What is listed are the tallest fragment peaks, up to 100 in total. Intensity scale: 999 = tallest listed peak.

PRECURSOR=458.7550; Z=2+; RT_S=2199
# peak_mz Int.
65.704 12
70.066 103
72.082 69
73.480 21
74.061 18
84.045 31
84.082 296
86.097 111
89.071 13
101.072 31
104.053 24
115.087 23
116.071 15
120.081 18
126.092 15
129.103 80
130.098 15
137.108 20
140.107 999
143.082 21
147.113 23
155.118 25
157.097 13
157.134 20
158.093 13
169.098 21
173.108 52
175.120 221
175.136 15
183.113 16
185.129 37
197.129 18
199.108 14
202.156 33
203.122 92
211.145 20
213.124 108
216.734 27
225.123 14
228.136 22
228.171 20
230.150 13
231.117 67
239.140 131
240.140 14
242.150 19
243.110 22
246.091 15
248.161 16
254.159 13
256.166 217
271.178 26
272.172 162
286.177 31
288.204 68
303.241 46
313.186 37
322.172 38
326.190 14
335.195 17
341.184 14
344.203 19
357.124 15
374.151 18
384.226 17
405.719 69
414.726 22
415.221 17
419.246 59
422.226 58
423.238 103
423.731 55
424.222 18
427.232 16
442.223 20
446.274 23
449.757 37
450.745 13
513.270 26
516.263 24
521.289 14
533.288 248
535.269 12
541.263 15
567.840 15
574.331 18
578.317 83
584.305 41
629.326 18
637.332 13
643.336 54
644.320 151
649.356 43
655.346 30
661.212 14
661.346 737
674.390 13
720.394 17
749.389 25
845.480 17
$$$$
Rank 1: AK[Propionyl]QNMIR
ID confidence: fairly confident
Modifications: propionylation on K2
Elemental formula: C38H69N13O11S
Theoretical neutral mass: 915.4960 Da
Mass error: -0.6 ppm
Matched intensity: 38%
Cleavages seen: 6 of 6
From protein: Large ribosomal subunit protein mL63 (MRPL57, Q9BQC6)
Protein positions: 31-37
Organism: Homo sapiens
Order not fixed by the main ion series: none
Explained peaks: 175.120 [y1]; 288.204 [y2]; 419.246 [y3]; 533.288 [y4]; 661.346 [y5]; 423.238 [y6++]; 256.166 [b2]; 384.226 [b3]; 158.093 [y1-NH3]; 271.178 [y2-NH3]; 516.263 [y4-NH3]; 644.320 [y5-NH3]; 414.726 [y6-NH3++]; 239.140 [b2-NH3]; 228.171 [a2]; 374.151 [QNM internal]; 427.232 [K[Propionyl]QN internal]; 84.045 [imm Q-NH3]; 86.097 [imm L/I]; 101.072 [imm Q]; 104.053 [imm M]

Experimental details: The sample comes from Homo sapiens. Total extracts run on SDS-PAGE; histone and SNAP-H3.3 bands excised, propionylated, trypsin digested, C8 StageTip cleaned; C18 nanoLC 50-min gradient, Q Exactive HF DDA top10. Sample conditions: strain: U2OS; material: cells (histone gel bands from total extract). For digestion, trypsin was used. Measured on Q Exactive HF (HCD).